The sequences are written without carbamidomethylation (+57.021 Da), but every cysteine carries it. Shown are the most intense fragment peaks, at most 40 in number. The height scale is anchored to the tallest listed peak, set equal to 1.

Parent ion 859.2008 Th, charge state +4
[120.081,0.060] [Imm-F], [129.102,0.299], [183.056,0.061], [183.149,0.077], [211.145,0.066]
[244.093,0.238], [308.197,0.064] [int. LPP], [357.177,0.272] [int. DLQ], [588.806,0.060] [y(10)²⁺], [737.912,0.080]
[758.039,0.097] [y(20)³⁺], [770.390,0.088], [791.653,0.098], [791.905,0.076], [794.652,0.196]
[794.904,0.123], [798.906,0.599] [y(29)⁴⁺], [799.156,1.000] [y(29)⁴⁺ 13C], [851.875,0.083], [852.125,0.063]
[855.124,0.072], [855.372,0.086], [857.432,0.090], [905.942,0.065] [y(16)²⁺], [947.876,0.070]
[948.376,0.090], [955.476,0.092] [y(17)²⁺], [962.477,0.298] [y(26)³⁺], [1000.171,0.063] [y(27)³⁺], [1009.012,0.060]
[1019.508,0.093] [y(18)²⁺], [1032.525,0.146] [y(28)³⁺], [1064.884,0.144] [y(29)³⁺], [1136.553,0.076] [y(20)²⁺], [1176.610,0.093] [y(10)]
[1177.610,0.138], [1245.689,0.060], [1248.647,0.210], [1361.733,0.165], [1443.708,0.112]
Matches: {"KLPPLPSLTSQPHQVLASEPVPFSDLQQVSR with a calcium ion in place of two protons (+37.947 Da); the site is not settled": "40%"}

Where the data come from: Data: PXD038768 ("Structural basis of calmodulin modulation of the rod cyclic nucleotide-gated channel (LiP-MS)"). The sample is from Bos taurus. Recorded for this sample: material: rod outer segment membranes. Protease for the digest: trypsin. Recorded with HCD fragmentation (instrument: Orbitrap Exploris 480).